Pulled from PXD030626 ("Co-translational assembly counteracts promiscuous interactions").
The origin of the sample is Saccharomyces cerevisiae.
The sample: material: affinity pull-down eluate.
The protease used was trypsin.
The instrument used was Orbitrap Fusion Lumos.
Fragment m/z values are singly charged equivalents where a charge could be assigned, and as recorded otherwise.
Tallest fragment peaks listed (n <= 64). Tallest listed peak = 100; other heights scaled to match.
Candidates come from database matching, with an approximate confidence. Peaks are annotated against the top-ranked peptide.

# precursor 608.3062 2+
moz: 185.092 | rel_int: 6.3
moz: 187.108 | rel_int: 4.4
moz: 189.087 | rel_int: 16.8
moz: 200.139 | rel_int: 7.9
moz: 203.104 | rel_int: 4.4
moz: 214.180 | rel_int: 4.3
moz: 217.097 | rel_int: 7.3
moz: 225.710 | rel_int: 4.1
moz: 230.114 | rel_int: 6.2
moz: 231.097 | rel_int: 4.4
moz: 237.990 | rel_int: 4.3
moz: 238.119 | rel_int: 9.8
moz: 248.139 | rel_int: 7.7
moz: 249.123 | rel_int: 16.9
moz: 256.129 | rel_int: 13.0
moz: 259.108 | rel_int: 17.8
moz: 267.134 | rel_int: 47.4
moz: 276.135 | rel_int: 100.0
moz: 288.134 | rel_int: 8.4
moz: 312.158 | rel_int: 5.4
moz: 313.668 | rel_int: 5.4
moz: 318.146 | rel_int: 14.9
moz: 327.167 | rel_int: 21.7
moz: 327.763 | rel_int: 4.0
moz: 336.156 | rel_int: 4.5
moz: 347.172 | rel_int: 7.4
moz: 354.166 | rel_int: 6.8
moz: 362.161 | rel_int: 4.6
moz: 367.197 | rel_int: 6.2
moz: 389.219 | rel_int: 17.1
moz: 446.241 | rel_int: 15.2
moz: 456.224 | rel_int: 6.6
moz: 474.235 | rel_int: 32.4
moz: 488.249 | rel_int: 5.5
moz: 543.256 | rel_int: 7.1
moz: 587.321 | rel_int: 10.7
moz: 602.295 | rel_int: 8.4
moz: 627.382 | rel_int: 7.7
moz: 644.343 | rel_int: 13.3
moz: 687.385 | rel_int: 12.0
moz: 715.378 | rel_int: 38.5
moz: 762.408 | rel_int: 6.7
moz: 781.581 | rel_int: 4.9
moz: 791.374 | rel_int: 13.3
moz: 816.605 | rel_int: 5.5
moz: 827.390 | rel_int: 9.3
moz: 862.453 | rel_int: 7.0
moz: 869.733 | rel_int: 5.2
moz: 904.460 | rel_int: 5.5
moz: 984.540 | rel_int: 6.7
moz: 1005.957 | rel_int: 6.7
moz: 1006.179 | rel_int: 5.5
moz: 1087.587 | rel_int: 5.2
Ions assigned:
y2 +TF	267.134
y3 +S	354.166
y8	827.390
b2 +FQ	276.135
b3 +L	389.219
b6 +PSA	644.343
b7 +A	715.378
b8 +F	862.453
y2-H2O	249.123
y3-H2O	336.156
b2-NH3	259.108
a2	248.139
a7	687.385
int PS	185.092
int ST	189.087
int SAA	230.114
int PSA-H2O	238.119
int PSA	256.129
int PSAA	327.167
int PSAAF	474.235
Peptide call: FQLPSAAFSTF
Match probability: 0.99
Modifications: none; Monoisotopic mass: 1214.5972 Da; Intensity explained: 64%; Bonds covered: 6 of 10; From protein: Acetyl-CoA carboxylase (ACC1, Q00955); Neutral mass: 1214.598 Da; Cleavage: one end was not made by the enzyme